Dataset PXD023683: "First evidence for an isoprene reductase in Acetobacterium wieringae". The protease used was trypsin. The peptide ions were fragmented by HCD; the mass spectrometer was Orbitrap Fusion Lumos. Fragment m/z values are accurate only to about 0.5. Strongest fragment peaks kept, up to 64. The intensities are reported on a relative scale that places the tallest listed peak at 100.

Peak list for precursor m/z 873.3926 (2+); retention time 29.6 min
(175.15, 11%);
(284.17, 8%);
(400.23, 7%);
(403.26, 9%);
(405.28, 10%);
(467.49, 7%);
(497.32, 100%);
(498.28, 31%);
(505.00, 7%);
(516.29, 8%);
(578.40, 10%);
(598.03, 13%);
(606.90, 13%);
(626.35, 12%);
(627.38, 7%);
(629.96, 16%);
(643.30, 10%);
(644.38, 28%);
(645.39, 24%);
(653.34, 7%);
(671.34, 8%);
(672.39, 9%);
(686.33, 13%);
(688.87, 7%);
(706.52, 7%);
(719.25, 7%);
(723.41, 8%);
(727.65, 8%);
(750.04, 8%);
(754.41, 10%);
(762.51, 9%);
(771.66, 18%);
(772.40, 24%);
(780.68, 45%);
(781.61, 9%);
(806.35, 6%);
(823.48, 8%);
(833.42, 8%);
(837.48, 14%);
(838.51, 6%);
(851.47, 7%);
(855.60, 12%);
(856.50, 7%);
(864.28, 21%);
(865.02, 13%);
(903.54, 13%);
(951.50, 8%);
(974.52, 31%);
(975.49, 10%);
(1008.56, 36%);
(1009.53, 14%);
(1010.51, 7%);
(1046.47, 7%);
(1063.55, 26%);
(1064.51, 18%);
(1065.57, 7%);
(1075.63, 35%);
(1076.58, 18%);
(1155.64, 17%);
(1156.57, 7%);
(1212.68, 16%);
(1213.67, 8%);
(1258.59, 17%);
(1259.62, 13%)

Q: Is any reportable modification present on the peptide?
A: Nope.

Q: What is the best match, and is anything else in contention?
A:
- TGDEMHTAMQAGPMIR | confident

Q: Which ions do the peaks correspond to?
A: 1075.63 y10, 974.52 y9, 644.38 y6, 772.40 b7 or y7, 864.28 parent-H2O++, 1076.58 y10 isotope, 1212.68 y11, 903.54 y8, 598.03 y11-H2O++, 626.35 y6-H2O, 175.15 y1, 754.41 b7-H2O, 975.49 y9 isotope, 643.30 a6, 403.26 b4, 672.39 y12++, 516.29 b5-H2O or y4, 1213.67 y11 isotope, 671.34 b6, 653.34 b6-H2O